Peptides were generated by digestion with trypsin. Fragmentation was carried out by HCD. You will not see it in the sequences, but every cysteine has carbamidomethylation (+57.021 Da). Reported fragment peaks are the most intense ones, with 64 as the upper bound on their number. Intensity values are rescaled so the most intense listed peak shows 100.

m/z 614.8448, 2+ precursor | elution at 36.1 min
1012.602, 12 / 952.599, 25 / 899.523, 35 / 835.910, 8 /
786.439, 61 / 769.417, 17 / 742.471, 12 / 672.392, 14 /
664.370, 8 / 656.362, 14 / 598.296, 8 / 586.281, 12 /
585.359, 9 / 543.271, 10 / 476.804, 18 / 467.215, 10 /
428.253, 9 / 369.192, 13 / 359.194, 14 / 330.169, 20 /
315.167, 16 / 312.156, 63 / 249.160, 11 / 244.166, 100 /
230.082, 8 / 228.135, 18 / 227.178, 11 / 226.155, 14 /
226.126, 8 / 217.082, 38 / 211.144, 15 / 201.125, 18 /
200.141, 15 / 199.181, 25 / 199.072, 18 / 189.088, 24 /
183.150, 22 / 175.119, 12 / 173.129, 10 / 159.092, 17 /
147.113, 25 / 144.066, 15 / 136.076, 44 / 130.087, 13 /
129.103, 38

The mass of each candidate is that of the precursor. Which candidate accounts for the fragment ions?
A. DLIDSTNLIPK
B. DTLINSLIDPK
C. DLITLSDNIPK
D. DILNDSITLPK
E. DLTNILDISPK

Select B (DTLINSLIDPK).

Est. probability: 99%
Fragment ions:
129.103: y1-H2O
130.087: y1-NH3
147.113: y1
173.129: SL-CO internal
189.088: a2
199.072: b2-H2O
199.181: LI-CO internal
200.141: IN-CO internal
201.125: SL internal
217.082: b2
226.155: y2-H2O
227.178: LI internal
228.135: IN internal
244.166: y2
312.156: b3-H2O
315.167: INS internal
330.169: b3
359.194: y3
428.253: LINS internal
585.359: y5
672.392: y6
769.417: y7-NH3
786.439: y7
899.523: y8
1012.602: y9